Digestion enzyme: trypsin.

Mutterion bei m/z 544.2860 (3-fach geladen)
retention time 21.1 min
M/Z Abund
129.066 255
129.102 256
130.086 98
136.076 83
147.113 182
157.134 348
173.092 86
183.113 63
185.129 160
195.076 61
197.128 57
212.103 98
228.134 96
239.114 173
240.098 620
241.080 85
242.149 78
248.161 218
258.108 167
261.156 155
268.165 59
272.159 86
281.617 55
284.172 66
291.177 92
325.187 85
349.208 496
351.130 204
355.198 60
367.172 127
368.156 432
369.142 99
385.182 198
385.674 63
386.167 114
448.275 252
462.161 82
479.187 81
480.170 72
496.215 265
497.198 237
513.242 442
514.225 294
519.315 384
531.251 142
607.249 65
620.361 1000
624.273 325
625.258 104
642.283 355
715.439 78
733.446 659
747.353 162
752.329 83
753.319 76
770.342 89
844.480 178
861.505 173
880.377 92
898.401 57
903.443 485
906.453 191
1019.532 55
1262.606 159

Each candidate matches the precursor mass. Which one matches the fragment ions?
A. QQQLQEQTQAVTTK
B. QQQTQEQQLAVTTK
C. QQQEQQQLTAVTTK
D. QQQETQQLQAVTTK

C: QQQEQQQLTAVTTK. Match counts for b and y ions: 6 for A, 6 for B, 13 for C and 7 for D.

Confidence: 99%
Assigned peaks: 129.102: y1-H2O, 130.086: y1-NH3, 147.113: y1, 173.092: int TA, 239.114: b2-H2O, 240.098: b2-NH3, 242.149: int QL, 248.161: y2, 258.108: int QE, 272.159: int TAV, 349.208: y3, 367.172: b3-H2O, 368.156: b3-NH3, 385.182: b3, 386.167: int QQE, 448.275: y4, 496.215: b4-H2O, 497.198: b4-NH3, 514.225: b4, 519.315: y5, 620.361: y6, 624.273: b5-H2O, 625.258: b5-NH3, 642.283: b5, 715.439: y7-H2O, 733.446: y7, 752.329: b6-H2O, 753.319: b6-NH3, 770.342: b6, 844.480: y8-NH3, 861.505: y8, 898.401: b7